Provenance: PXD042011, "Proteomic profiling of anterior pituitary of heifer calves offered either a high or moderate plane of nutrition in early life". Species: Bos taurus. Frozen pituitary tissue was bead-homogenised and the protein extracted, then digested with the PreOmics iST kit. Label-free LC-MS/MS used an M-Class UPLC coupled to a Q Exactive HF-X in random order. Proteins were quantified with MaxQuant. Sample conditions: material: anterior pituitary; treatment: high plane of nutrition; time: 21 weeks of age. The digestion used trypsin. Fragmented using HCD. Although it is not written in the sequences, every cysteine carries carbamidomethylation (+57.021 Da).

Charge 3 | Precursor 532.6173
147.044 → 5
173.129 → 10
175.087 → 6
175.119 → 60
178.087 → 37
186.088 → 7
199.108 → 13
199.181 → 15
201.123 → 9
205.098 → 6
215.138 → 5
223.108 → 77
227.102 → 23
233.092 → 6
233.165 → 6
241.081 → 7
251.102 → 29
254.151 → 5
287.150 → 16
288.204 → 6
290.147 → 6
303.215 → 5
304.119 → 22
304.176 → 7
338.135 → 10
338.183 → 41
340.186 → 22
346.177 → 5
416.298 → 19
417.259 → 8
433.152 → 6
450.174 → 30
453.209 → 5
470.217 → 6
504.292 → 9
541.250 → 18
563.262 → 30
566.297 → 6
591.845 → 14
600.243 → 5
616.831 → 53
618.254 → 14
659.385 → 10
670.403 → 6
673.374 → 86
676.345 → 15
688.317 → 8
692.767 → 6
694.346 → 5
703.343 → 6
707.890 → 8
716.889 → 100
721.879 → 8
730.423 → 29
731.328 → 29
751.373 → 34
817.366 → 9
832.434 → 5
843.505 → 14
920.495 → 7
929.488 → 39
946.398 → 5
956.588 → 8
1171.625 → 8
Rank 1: YSIFRPGVLLCDR
Confidence: firm
Could also be: none close
Formula: C72H114N20O19S
Precursor error: +0.7 ppm
Intensity explained: 54%
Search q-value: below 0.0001
Protein match: Protein HTATIP2 (HTATIP2, A0AAA9SZM8)
Residues: 235-247
Taxon: Bos taurus
Measured neutral mass: 1594.830 Da
Residues the ladder does not order: F4-R5, G7-V8
Interpreted peaks: 175.12 y1, 290.15 y2, 450.17 y3, 563.26 y4, 676.35 y5, 832.43 y7, 929.49 y8, 616.83 y10++, 673.37 y11++, 716.89 y12++, 251.10 b2, 920.50 b8, 433.15 y3-NH3, 707.89 y12-H2O++, 233.09 b2-H2O, 346.18 b3-H2O, 223.11 a2, 173.13 int SI-CO, 201.12 int SI, 254.15 int PGV, 304.18 int FR, 417.26 int IFR, 504.29 int SIFR
Probable second peptide in the scan: GGHFAAFEEPELLAQDIRK (4+, m/z 532.78): 303.22 y2, 416.30 y3, 470.22 b5, 541.25 b6, 659.39 y5, 688.32 b7, 730.42 y6, 817.37 b8, 843.51 y7, 956.59 y8